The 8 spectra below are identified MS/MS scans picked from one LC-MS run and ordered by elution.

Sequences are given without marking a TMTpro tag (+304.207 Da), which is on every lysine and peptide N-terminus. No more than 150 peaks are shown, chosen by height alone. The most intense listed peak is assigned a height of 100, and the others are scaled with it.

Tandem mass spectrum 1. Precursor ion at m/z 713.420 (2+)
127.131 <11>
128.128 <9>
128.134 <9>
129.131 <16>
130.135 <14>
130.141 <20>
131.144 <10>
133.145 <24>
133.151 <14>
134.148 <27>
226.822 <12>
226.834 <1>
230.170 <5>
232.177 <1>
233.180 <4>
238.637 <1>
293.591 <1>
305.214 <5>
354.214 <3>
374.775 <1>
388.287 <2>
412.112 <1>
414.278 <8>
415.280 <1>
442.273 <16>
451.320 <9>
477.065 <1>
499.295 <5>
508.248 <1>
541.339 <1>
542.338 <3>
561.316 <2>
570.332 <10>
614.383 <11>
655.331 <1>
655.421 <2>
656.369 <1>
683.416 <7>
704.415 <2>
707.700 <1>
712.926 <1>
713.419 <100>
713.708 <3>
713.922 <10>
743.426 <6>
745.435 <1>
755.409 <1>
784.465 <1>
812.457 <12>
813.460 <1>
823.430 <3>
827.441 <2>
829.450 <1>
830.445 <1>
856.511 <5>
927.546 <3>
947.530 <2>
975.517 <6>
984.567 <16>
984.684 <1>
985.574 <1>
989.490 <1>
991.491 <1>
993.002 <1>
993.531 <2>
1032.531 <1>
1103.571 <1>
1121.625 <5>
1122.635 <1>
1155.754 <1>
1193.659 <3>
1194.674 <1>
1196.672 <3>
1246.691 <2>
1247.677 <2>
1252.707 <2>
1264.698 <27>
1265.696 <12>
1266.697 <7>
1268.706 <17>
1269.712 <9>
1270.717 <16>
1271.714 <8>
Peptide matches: {"HGALEYK": "99%"}
Mods: only the fixed ones
Species: Bdellovibrio bacteriovorus
Observed mass: 1424.825 Da
Identified fragments: 127.13 -> tag reporter; 128.13 -> tag reporter; 128.13 -> tag reporter; 129.13 -> tag reporter; 130.14 -> tag reporter; 130.14 -> tag reporter; 131.14 -> tag reporter; 133.15 -> tag reporter; 133.15 -> tag reporter; 134.15 -> tag reporter; 305.21 -> cleaved tag; 414.28 -> a1; 415.28 -> a1 M+1; 442.27 -> b1; 451.32 -> y1; 499.30 -> b2; 542.34 -> a3; 570.33 -> b3; 614.38 -> y2; 655.42 -> a4; 683.42 -> b4; 704.42 -> precursor-H2O²⁺; 713.42 -> precursor²⁺; 713.92 -> precursor²⁺ M+1; 743.43 -> y3; 784.47 -> a5; 812.46 -> b5; 813.46 -> b5 M+1; 856.51 -> y4; 927.55 -> y5; 947.53 -> a6; 975.52 -> b6; 984.57 -> y6; 985.57 -> y6 M+1

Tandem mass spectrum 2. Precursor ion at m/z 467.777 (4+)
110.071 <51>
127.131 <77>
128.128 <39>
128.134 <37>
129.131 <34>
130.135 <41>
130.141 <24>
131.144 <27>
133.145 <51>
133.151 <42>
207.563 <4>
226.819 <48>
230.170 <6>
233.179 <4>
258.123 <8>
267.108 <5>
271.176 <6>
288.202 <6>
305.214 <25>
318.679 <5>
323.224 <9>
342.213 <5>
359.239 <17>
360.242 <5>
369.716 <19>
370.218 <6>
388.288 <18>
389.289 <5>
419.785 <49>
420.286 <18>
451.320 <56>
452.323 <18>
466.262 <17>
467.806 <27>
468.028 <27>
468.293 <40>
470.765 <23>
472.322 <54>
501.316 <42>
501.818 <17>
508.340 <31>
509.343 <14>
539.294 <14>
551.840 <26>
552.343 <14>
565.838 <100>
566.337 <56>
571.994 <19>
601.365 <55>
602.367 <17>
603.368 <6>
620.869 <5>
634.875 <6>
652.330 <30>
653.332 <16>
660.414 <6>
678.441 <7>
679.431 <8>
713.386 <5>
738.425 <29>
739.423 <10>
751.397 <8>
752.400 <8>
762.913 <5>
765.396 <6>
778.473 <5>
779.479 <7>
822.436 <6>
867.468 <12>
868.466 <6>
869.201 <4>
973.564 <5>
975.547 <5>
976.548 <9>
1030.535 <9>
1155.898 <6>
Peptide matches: {"TKYEHELALR": "99%"}
Mods: only the fixed ones
Species: Homo sapiens
Observed mass: 1867.079 Da
Identified fragments: 110.07 -> imm H; 127.13 -> tag reporter; 128.13 -> tag reporter; 128.13 -> tag reporter; 129.13 -> tag reporter; 130.14 -> tag reporter; 130.14 -> tag reporter; 131.14 -> tag reporter; 133.15 -> tag reporter; 133.15 -> tag reporter; 267.11 -> internal EH; 271.18 -> y2-NH3; 288.20 -> y2; 305.21 -> cleaved tag; 342.21 -> y3-NH3; 359.24 -> y3; 360.24 -> y3 M+1; 369.72 -> y6²⁺; 370.22 -> y6²⁺ M+1; 419.79 -> b2²⁺; 420.29 -> b2²⁺ M+1; 472.32 -> y4; 501.32 -> b3²⁺; 501.82 -> b3²⁺ M+1; 565.84 -> b4²⁺; 566.34 -> b4²⁺ M+1; 601.37 -> y5; 602.37 -> y5 M+1; 603.37 -> y5 M+2; 738.43 -> y6; 739.42 -> y6 M+1; 867.47 -> y7; 868.47 -> y7 M+1; 1030.54 -> y8

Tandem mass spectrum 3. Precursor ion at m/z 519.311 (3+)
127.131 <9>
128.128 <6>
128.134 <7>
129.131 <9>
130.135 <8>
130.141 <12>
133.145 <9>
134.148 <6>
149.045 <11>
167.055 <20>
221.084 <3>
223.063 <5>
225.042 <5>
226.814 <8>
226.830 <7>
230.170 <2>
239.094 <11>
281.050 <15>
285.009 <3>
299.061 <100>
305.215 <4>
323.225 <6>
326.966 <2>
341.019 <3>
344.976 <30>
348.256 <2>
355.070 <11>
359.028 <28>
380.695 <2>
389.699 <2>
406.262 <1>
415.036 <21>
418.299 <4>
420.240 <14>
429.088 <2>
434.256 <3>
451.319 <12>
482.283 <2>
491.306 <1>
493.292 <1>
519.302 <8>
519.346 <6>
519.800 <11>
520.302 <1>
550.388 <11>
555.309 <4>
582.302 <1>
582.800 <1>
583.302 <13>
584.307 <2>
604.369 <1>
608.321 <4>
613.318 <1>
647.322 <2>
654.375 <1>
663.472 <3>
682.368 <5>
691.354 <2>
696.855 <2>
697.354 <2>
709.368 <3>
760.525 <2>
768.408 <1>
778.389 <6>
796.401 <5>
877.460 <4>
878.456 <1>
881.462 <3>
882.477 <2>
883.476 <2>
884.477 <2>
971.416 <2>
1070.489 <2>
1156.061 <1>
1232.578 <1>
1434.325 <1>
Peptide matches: {"STDTSPLVK": "90%"}
Mods: only the fixed ones
Species: Bdellovibrio bacteriovorus
Observed mass: 1554.911 Da
Identified fragments: 127.13 -> tag reporter; 128.13 -> tag reporter; 128.13 -> tag reporter; 129.13 -> tag reporter; 130.14 -> tag reporter; 130.14 -> tag reporter; 133.15 -> tag reporter; 134.15 -> tag reporter; 305.22 -> cleaved tag; 451.32 -> y1; 493.29 -> b2; 550.39 -> y2; 608.32 -> b3; 663.47 -> y3; 691.35 -> b4-H2O; 709.37 -> b4; 760.53 -> y4; 768.41 -> a5; 778.39 -> b5-H2O; 796.40 -> b5

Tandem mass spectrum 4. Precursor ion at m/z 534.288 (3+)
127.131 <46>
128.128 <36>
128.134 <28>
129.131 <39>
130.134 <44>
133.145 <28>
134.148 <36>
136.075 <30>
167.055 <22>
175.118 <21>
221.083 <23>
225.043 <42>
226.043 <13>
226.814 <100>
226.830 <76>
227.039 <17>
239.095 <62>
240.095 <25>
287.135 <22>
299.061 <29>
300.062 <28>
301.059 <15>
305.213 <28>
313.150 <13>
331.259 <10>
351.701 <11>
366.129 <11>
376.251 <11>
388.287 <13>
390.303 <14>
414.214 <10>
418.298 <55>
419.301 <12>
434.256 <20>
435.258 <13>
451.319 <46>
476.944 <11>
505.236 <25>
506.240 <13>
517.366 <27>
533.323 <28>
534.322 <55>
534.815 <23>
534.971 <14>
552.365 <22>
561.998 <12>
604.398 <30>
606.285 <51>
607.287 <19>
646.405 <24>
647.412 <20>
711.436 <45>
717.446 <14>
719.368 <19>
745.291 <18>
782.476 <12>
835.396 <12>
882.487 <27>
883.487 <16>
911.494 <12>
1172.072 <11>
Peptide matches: {"IVSYDLTSQDR": "99%"}
Mods: only the fixed ones
Species: Bdellovibrio bacteriovorus
Observed mass: 1599.842 Da
Identified fragments: 127.13 -> tag reporter; 128.13 -> tag reporter; 128.13 -> tag reporter; 129.13 -> tag reporter; 130.13 -> tag reporter; 133.15 -> tag reporter; 134.15 -> tag reporter; 136.08 -> imm Y; 175.12 -> y1; 305.21 -> cleaved tag; 366.13 -> internal SYD; 390.30 -> a1; 418.30 -> b1; 419.30 -> b1 M+1; 505.24 -> y4; 506.24 -> y4 M+1; 517.37 -> b2; 604.40 -> b3; 606.29 -> y5; 607.29 -> y5 M+1; 719.37 -> y6; 882.49 -> b5; 883.49 -> b5 M+1

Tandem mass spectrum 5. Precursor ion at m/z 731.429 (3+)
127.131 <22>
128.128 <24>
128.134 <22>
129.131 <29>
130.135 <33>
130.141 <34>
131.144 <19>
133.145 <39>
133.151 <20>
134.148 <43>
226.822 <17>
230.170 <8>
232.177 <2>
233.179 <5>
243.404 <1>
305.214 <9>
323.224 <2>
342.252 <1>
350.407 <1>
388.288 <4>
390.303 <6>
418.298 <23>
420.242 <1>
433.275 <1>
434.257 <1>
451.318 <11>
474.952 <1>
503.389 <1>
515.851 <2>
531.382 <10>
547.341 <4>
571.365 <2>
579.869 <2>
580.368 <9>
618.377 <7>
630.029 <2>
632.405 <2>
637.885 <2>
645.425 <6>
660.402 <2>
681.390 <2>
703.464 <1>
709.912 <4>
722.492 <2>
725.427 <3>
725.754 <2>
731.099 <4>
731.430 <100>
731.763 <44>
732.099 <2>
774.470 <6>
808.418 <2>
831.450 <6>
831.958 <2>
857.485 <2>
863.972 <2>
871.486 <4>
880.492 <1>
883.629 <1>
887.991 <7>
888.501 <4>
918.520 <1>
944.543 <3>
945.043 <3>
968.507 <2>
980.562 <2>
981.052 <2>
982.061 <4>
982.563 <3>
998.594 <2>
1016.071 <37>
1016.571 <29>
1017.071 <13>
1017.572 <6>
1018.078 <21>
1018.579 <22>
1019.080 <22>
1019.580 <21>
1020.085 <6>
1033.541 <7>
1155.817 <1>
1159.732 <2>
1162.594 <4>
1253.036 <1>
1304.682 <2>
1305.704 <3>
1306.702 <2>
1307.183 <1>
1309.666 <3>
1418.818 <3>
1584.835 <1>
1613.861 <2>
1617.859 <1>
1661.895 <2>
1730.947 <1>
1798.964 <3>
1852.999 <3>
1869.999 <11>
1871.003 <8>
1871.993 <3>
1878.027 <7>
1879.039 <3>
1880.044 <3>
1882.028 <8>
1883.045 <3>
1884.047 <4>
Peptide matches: {"LINEGSDEFKK": "99%"}
Mods: only the fixed ones
Species: Bdellovibrio bacteriovorus
Observed mass: 2191.265 Da
Identified fragments: 127.13 -> tag reporter; 128.13 -> tag reporter; 128.13 -> tag reporter; 129.13 -> tag reporter; 130.14 -> tag reporter; 130.14 -> tag reporter; 131.14 -> tag reporter; 133.15 -> tag reporter; 133.15 -> tag reporter; 134.15 -> tag reporter; 305.21 -> cleaved tag; 390.30 -> a1; 418.30 -> b1; 451.32 -> y1; 503.39 -> a2; 515.85 -> y3²⁺; 531.38 -> b2; 571.37 -> y4-H2O²⁺; 580.37 -> y4²⁺; 637.89 -> y5²⁺; 645.43 -> b3; 681.39 -> y6²⁺; 709.91 -> y7²⁺; 725.43 -> precursor-H2O³⁺; 731.43 -> precursor³⁺; 731.76 -> precursor³⁺ M+1; 732.10 -> precursor³⁺ M+2; 774.47 -> b4; 831.45 -> y9²⁺; 831.96 -> y9²⁺ M+1; 871.49 -> b10²⁺; 883.63 -> y2; 887.99 -> y10²⁺; 888.50 -> y10²⁺ M+1; 918.52 -> b6; 1033.54 -> b7; 1159.73 -> y4; 1162.59 -> b8; 1309.67 -> b9; 1418.82 -> y7; 1661.90 -> y9

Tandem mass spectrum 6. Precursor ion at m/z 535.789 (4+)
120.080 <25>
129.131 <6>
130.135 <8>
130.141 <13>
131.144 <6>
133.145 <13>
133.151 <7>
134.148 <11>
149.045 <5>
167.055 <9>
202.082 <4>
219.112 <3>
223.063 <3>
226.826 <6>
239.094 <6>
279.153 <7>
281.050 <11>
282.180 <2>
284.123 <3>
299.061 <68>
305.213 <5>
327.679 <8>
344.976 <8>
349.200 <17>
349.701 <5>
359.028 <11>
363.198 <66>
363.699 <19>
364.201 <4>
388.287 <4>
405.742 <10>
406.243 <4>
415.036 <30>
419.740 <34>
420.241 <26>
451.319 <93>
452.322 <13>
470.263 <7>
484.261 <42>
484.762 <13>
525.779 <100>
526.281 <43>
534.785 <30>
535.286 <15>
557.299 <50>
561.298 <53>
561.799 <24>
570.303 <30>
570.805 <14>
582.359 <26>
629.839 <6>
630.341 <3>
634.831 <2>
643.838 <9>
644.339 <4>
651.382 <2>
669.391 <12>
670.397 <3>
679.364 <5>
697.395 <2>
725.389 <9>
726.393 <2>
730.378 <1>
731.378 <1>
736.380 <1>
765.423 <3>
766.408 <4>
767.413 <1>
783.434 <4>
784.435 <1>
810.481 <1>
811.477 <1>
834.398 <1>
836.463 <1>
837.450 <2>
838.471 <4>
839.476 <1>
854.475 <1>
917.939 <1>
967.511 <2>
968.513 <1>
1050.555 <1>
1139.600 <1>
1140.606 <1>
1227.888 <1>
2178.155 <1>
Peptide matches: {"DHPAIETAFANSMK": "99%"}
Mods: only the fixed ones
Species: Bdellovibrio bacteriovorus
Observed mass: 2139.127 Da
Identified fragments: 120.08 -> imm F; 129.13 -> tag reporter; 130.14 -> tag reporter; 130.14 -> tag reporter; 131.14 -> tag reporter; 133.15 -> tag reporter; 133.15 -> tag reporter; 134.15 -> tag reporter; 202.08 -> internal NS; 219.11 -> internal AF; 279.15 -> b2²⁺; 282.18 -> internal PAI; 305.21 -> cleaved tag; 327.68 -> b3²⁺; 363.20 -> b4²⁺; 363.70 -> b4²⁺ M+1; 364.20 -> b4²⁺ M+2; 419.74 -> b5²⁺; 420.24 -> b5²⁺ M+1; 451.32 -> y1; 452.32 -> y1 M+1; 484.26 -> b6²⁺; 484.76 -> b6²⁺ M+1; 525.78 -> b7-H2O²⁺; 526.28 -> b7-H2O²⁺ M+1; 557.30 -> b2; 561.30 -> b8-H2O²⁺; 561.80 -> b8-H2O²⁺ M+1; 570.30 -> b8²⁺; 570.81 -> b8²⁺ M+1; 582.36 -> y2; 634.83 -> b9-H2O²⁺; 643.84 -> b9²⁺; 644.34 -> b9²⁺ M+1; 651.38 -> y3-H2O; 669.39 -> y3; 670.40 -> y3 M+1; 697.40 -> a4; 725.39 -> b4; 726.39 -> b4 M+1; 736.38 -> b11²⁺; 765.42 -> y4-H2O; 766.41 -> y4-NH3; 767.41 -> y4-NH3 M+1; 783.43 -> y4; 784.44 -> y4 M+1; 810.48 -> a5; 811.48 -> a5 M+1; 836.46 -> y5-H2O; 837.45 -> y5-NH3; 838.47 -> b5; 839.48 -> b5 M+1; 854.48 -> y5; 967.51 -> b6; 968.51 -> b6 M+1; 1050.56 -> b7-H2O; 1139.60 -> b8; 1140.61 -> b8 M+1

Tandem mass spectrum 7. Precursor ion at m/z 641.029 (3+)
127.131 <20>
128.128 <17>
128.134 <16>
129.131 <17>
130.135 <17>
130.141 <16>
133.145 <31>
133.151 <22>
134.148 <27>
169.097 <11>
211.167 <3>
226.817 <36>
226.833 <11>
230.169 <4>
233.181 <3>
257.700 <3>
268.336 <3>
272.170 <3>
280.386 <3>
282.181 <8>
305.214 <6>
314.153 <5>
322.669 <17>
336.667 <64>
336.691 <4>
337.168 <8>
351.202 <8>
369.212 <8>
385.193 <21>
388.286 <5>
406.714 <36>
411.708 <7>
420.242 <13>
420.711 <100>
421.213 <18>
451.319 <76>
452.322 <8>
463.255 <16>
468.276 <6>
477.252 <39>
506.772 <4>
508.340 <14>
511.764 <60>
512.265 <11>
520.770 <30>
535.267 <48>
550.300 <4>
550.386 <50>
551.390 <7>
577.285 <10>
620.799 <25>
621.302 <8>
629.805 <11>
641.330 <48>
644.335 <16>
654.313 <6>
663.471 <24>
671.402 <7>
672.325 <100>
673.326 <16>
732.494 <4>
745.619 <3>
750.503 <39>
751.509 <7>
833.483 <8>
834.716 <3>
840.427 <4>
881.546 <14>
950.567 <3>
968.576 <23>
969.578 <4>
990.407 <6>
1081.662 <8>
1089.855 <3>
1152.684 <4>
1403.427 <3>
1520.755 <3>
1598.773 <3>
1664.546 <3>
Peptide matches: {"DDHPALSMSLVK": "99%"}
Mods: only the fixed ones
Species: Bdellovibrio bacteriovorus
Observed mass: 1920.065 Da
Identified fragments: 127.13 -> tag reporter; 128.13 -> tag reporter; 128.13 -> tag reporter; 129.13 -> tag reporter; 130.14 -> tag reporter; 130.14 -> tag reporter; 133.15 -> tag reporter; 133.15 -> tag reporter; 134.15 -> tag reporter; 169.10 -> internal PA; 282.18 -> internal PAL; 305.21 -> cleaved tag; 336.67 -> b3²⁺; 337.17 -> b3²⁺ M+1; 369.21 -> internal PALS; 385.19 -> b4²⁺; 411.71 -> b5-H2O²⁺; 420.24 -> b1; 420.71 -> b5²⁺; 421.21 -> b5²⁺ M+1; 451.32 -> y1; 452.32 -> y1 M+1; 477.25 -> b6²⁺; 511.76 -> b7-H2O²⁺; 512.27 -> b7-H2O²⁺ M+1; 520.77 -> b7²⁺; 535.27 -> b2; 550.39 -> y2; 551.39 -> y2 M+1; 577.29 -> b8-H2O²⁺; 620.80 -> b9-H2O²⁺; 621.30 -> b9-H2O²⁺ M+1; 629.81 -> b9²⁺; 644.34 -> a3; 654.31 -> b3-H2O; 663.47 -> y3; 672.33 -> b3; 673.33 -> b3 M+1; 732.49 -> y4-H2O; 750.50 -> y4; 751.51 -> y4 M+1; 881.55 -> y5; 950.57 -> y6-H2O; 968.58 -> y6; 969.58 -> y6 M+1; 1081.66 -> y7

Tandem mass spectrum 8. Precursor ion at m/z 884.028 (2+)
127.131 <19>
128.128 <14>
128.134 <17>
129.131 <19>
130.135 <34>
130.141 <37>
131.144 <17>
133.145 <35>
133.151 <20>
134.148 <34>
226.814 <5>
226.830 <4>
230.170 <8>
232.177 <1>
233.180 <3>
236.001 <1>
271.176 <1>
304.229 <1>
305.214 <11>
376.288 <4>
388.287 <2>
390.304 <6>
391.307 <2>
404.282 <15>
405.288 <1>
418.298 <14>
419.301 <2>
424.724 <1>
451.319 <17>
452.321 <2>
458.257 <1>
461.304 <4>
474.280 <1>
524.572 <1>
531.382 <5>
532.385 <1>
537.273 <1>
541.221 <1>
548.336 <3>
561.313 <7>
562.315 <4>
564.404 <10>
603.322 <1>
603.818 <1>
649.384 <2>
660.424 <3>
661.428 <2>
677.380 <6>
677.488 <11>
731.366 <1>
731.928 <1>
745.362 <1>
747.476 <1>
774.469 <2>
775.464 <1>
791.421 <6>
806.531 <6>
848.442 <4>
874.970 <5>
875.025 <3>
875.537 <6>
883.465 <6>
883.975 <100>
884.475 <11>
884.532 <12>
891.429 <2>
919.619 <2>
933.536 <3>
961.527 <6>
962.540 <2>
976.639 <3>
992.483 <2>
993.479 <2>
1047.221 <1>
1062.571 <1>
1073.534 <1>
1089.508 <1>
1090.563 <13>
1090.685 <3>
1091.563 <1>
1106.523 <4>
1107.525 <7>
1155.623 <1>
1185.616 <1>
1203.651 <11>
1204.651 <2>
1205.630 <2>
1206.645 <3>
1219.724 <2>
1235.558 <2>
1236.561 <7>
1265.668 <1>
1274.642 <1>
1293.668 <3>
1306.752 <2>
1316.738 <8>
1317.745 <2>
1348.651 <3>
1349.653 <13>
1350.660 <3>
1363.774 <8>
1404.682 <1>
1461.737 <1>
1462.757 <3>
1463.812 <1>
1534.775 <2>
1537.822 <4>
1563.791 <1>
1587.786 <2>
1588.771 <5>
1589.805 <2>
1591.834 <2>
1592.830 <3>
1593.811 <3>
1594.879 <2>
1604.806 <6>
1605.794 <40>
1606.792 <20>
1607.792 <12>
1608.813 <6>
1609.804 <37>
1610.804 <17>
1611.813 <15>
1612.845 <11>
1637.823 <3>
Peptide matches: {"VGSENGLELLK": "99%"}
Mods: only the fixed ones
Species: Bdellovibrio bacteriovorus
Observed mass: 1766.041 Da
Identified fragments: 127.13 -> tag reporter; 128.13 -> tag reporter; 128.13 -> tag reporter; 129.13 -> tag reporter; 130.14 -> tag reporter; 130.14 -> tag reporter; 131.14 -> tag reporter; 133.15 -> tag reporter; 133.15 -> tag reporter; 134.15 -> tag reporter; 305.21 -> cleaved tag; 376.29 -> a1; 404.28 -> b1; 405.29 -> b1 M+1; 451.32 -> y1; 452.32 -> y1 M+1; 461.30 -> b2; 548.34 -> b3; 564.40 -> y2; 649.38 -> a4; 677.38 -> b4; 677.49 -> y3; 791.42 -> b5; 806.53 -> y4; 848.44 -> b6; 875.03 -> precursor-H2O²⁺; 919.62 -> y5; 933.54 -> a7; 961.53 -> b7; 976.64 -> y6; 1062.57 -> a8; 1073.53 -> b8-NH3; 1090.56 -> b8; 1090.69 -> y7; 1091.56 -> b8 M+1; 1203.65 -> b9; 1204.65 -> b9 M+1; 1219.72 -> y8; 1306.75 -> y9; 1316.74 -> b10; 1317.75 -> b10 M+1; 1363.77 -> y10
Looks chimeric with: LLENTSNESWLR, charge 2, m/z 883.47; its peaks: 474.28 -> y3; 531.38 -> b2; 561.31 -> y4; 660.42 -> b3; 774.47 -> b4; 891.43 -> y7; 992.48 -> y8; 1106.52 -> y9; 1205.63 -> b8; 1235.56 -> y10; 1348.65 -> y11; 1591.83 -> b11

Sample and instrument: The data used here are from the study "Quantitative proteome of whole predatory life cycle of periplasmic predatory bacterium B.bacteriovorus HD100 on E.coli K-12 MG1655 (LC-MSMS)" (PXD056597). organism=Bdellovibrio bacteriovorus HD100. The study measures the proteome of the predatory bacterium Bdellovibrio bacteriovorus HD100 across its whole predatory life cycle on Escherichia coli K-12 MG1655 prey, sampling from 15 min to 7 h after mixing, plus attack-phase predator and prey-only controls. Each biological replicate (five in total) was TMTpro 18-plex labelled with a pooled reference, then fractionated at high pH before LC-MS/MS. Sample conditions: strain: HD100 and K-12 MG1655; material: cell pellet; genotype: wild type; medium: Ca/HEPES buffer. The protein sample was treated with trypsin for digestion. Which instrument? Orbitrap Fusion Lumos.